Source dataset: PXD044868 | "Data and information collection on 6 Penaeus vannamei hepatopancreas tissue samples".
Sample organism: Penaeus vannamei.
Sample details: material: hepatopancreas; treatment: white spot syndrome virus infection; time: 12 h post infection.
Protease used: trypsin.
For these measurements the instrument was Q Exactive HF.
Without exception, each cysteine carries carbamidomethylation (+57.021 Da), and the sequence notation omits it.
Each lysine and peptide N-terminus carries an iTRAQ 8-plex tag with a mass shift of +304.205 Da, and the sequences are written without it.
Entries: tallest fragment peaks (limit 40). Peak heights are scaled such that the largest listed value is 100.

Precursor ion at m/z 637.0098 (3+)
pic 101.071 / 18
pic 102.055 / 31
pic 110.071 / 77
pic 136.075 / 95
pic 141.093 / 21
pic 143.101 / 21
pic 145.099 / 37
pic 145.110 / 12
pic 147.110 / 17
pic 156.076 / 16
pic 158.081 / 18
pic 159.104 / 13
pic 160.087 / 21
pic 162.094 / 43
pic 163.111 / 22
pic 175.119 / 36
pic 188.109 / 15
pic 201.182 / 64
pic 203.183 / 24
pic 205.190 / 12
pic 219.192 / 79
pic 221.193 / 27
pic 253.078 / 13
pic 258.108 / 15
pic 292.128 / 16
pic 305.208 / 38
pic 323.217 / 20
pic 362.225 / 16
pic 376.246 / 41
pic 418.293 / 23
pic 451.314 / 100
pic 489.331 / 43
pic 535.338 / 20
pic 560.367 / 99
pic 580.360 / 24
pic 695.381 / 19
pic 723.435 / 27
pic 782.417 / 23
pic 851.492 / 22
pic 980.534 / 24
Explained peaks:
| m/z | ion |
|---|---|
| 101.071 | immonium Q |
| 102.055 | immonium E |
| 136.075 | immonium Y |
| 376.246 | b(1) |
| 451.314 | y(1) |
| 489.331 | b(2) |
| 560.367 | b(3) |
| 580.360 | y(2) |
| 695.381 | y(3) |
| 723.435 | b(4) |
| 782.417 | y(4) |
| 851.492 | b(5) |
| 980.534 | b(6) |
ID: ALAYQEFSDEK [0.99]
Modified residues: only the fixed ones | Formula: C72[13C]14H133N19[15N]2O27 | Precursor mass error: -0.8 ppm | Explained intensity: 43% | Backbone bonds with an ion: 10 of 10 | From protein: F-box only protein 18 (C7M84_006546, A0A423TEM4) | Position in protein: 324-334 | Protein's organism: Penaeus vannamei